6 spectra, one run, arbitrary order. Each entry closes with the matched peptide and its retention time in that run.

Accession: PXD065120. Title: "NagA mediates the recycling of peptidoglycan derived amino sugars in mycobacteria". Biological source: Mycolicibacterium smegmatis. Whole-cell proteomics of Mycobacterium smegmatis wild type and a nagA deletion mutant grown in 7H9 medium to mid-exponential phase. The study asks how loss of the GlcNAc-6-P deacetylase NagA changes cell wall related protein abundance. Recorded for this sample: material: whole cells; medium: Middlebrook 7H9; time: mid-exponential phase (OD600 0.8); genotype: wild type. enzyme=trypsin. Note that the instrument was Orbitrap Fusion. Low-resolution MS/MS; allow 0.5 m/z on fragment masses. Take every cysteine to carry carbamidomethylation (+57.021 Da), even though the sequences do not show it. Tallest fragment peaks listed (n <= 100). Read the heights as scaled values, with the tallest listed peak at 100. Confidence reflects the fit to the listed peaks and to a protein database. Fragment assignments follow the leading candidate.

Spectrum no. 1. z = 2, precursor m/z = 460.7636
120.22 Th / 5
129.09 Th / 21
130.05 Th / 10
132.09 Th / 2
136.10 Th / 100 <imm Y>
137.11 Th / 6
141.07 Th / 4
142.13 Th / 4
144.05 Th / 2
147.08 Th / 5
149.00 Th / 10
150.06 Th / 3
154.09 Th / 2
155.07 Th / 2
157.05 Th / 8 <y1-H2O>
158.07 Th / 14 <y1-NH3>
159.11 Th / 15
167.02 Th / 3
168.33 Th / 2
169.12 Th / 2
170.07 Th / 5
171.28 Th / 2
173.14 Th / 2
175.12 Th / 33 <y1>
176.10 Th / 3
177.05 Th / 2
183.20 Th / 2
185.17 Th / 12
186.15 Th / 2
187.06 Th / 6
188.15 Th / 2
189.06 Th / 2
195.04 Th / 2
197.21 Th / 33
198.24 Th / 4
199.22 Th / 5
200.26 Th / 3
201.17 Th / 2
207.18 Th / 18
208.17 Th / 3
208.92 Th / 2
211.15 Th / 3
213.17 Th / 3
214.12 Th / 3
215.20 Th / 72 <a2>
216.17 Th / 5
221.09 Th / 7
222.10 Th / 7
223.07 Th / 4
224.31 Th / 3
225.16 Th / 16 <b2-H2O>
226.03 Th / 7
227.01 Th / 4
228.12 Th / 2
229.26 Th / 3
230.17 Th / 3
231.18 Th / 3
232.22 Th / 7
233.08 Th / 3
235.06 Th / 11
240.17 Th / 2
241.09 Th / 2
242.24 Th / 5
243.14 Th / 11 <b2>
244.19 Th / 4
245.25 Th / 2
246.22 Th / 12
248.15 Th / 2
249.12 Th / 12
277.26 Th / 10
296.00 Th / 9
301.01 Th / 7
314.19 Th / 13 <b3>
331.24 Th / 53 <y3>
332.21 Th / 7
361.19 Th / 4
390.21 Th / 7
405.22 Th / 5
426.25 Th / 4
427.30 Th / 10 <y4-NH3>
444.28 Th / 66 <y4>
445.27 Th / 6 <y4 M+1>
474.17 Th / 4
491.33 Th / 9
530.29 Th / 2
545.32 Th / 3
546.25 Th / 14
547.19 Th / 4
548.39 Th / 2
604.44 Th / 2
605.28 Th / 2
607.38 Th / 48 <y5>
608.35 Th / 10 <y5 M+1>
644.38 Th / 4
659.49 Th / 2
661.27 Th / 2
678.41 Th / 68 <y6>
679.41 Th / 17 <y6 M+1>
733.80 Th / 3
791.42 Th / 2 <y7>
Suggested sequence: ELAYLGVR (99%)
Recorded at 49.4 min

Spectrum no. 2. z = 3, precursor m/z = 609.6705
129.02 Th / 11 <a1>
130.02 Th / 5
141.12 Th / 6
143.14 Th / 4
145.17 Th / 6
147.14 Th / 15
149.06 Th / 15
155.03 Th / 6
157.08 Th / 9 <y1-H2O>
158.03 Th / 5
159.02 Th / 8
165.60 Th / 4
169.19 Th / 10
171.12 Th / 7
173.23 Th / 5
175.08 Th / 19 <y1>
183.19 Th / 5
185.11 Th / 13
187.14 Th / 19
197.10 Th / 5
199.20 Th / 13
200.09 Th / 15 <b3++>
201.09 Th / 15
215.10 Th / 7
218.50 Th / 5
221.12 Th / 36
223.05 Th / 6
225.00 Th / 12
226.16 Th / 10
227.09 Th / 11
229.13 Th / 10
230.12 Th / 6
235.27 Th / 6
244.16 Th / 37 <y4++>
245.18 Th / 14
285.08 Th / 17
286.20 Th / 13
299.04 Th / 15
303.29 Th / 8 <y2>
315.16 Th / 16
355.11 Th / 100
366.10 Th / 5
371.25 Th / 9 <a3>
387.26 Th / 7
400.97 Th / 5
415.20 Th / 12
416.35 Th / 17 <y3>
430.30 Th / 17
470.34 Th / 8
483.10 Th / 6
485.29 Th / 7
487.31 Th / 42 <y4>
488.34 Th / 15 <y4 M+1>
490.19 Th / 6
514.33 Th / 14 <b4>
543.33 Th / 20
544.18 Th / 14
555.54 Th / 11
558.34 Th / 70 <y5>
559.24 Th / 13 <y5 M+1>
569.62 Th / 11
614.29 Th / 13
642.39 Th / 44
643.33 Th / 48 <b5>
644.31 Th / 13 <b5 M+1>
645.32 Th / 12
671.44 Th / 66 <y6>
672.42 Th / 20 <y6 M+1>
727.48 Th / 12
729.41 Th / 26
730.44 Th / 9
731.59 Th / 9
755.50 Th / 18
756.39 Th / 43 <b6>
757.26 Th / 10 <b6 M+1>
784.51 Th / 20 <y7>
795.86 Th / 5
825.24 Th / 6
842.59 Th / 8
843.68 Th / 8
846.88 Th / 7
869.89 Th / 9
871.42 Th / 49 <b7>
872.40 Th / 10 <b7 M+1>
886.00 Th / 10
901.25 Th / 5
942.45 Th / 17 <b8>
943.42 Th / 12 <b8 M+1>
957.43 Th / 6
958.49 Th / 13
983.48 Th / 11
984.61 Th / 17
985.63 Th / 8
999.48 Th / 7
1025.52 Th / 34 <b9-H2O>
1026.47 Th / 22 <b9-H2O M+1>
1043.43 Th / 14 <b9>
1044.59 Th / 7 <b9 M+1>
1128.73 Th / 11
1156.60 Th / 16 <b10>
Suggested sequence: REIDELDATIIAAIQR (99%)
Recorded at 95.3 min

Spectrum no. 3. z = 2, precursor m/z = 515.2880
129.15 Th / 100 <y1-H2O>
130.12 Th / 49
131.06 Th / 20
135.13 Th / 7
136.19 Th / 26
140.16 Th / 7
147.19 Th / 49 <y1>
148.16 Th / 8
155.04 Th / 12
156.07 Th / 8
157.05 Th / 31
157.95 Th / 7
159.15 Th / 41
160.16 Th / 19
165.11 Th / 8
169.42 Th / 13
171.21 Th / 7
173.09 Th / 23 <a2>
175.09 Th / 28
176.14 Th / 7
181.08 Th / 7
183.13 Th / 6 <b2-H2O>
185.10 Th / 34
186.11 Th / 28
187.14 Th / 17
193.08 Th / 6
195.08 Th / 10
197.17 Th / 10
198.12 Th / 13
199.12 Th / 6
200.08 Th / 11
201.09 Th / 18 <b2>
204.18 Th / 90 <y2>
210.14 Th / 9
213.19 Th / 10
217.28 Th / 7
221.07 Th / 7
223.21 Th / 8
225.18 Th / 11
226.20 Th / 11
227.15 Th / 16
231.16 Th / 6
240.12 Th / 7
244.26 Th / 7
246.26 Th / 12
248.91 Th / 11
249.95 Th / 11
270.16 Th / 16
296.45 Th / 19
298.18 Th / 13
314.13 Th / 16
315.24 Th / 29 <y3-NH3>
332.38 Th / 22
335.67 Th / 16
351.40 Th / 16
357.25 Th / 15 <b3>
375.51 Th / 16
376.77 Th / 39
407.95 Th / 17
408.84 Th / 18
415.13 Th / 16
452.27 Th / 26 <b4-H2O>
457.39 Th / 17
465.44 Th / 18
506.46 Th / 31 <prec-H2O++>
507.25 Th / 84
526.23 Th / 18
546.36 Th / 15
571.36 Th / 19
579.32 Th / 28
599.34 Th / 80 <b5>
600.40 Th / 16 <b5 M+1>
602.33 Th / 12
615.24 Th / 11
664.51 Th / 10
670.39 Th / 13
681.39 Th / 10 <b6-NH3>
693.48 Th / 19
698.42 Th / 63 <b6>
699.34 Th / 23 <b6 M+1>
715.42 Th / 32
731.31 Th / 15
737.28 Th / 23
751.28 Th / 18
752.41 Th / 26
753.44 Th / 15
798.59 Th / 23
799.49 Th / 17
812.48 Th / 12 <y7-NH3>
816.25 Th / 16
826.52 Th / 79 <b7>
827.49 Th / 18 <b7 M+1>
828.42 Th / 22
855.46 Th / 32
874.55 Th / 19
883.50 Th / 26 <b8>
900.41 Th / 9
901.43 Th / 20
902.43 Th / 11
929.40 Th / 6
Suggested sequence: AERLEVQGK (98%)
Recorded at 20.8 min

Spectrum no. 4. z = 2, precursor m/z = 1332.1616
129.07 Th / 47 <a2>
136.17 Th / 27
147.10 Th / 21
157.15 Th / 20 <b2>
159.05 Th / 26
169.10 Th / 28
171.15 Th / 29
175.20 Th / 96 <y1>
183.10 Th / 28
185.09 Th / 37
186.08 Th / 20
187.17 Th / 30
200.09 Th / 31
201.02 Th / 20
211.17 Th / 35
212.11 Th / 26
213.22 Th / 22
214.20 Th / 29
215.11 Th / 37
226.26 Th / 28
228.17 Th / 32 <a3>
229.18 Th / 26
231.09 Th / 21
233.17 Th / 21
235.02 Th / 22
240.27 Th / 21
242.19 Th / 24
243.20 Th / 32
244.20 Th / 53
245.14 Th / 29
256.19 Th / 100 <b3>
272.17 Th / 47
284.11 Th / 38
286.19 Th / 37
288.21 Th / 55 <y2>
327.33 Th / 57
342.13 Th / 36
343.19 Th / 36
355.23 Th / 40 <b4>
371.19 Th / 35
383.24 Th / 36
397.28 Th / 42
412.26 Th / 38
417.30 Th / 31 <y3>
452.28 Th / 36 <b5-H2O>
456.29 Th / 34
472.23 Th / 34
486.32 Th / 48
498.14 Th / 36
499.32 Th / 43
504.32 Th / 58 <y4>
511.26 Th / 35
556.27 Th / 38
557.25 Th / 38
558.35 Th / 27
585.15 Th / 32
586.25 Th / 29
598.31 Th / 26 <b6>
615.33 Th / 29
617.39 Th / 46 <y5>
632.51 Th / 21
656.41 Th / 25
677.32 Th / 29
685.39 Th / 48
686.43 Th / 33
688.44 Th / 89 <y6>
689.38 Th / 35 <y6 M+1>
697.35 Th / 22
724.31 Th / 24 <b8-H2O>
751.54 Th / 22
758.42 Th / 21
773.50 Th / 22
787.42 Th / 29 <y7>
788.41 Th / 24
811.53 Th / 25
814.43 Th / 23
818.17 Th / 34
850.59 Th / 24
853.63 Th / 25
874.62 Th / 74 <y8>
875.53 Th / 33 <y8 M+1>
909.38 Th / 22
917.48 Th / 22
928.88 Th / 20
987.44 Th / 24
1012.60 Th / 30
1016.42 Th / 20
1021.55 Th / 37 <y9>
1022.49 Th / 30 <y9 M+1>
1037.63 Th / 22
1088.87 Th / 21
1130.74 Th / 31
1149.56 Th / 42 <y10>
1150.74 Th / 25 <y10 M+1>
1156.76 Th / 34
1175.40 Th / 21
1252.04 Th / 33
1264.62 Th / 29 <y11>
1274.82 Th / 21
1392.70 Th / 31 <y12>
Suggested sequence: VGVVDQGSDSVEVQDQFSVALSELR (99%)
Recorded at 104.1 min

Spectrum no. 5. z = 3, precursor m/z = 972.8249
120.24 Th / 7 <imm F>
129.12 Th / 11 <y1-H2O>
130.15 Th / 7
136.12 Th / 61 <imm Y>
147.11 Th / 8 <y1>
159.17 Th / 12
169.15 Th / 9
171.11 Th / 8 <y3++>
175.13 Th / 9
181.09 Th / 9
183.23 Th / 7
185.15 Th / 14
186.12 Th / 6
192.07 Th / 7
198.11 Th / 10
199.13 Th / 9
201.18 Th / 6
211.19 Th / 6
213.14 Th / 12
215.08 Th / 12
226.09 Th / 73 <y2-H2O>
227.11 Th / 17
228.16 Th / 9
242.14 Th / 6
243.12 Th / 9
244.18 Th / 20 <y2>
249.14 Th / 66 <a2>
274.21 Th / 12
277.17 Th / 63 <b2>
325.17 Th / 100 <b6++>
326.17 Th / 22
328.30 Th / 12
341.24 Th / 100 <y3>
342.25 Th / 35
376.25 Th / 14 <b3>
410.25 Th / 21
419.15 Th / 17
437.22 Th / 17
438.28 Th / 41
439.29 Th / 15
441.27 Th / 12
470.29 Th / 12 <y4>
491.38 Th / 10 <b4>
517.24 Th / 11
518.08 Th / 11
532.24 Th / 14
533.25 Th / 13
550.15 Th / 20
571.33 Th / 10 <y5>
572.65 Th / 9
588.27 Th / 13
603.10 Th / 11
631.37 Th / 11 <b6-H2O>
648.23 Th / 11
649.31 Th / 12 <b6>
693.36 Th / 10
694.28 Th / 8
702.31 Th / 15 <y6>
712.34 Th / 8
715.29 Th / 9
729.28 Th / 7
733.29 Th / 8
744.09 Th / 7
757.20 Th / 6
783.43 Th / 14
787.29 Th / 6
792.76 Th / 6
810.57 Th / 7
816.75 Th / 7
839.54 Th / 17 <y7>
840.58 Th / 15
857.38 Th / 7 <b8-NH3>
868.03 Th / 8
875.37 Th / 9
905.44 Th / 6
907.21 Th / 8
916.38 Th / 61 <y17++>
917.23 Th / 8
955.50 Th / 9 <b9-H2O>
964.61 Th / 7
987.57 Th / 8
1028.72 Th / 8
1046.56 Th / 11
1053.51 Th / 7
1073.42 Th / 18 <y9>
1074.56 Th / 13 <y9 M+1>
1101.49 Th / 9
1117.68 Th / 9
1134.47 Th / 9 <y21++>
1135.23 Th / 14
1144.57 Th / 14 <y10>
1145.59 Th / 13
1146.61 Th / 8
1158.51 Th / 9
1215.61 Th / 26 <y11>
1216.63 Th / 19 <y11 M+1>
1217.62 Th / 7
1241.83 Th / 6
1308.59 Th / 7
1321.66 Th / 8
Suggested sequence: YLVDGTPQVLPTFGNVAASFHMTEPPK (99%)
Recorded at 102.3 min

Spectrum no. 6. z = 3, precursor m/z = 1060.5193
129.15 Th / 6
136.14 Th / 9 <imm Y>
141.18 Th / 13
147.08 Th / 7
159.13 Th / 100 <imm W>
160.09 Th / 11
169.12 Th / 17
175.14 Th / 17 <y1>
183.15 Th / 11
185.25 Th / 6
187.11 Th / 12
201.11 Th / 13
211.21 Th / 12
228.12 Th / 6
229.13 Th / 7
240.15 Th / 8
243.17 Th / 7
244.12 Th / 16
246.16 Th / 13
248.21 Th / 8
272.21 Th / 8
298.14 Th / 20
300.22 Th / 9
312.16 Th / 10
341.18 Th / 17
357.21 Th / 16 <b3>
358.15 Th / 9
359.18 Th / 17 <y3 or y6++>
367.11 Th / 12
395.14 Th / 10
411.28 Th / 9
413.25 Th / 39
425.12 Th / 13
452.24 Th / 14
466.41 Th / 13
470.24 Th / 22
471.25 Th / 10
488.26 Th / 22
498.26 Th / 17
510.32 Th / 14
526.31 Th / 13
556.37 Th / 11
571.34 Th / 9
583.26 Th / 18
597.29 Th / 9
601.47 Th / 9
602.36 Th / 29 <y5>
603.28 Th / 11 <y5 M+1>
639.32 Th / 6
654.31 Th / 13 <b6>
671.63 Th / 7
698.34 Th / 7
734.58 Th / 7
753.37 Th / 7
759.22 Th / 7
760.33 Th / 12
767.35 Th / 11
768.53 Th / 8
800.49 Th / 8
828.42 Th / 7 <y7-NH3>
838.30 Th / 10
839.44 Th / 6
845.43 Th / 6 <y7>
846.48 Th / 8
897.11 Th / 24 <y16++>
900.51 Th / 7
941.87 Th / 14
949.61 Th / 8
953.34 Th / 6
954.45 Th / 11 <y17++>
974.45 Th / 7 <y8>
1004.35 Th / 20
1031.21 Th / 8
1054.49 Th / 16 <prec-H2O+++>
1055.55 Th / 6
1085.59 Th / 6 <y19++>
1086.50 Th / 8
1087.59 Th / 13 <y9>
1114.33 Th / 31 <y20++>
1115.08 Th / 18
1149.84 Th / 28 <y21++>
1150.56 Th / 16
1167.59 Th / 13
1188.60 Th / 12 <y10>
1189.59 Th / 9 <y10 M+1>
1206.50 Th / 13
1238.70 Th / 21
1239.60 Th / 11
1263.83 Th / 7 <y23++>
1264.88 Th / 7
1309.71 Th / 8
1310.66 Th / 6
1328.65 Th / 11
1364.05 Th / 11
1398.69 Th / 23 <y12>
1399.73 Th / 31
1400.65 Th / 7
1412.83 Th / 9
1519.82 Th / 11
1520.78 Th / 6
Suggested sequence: IGWPAEDLAGYVDGEAHPITLEQDGWALR (98%)
Recorded at 104.6 min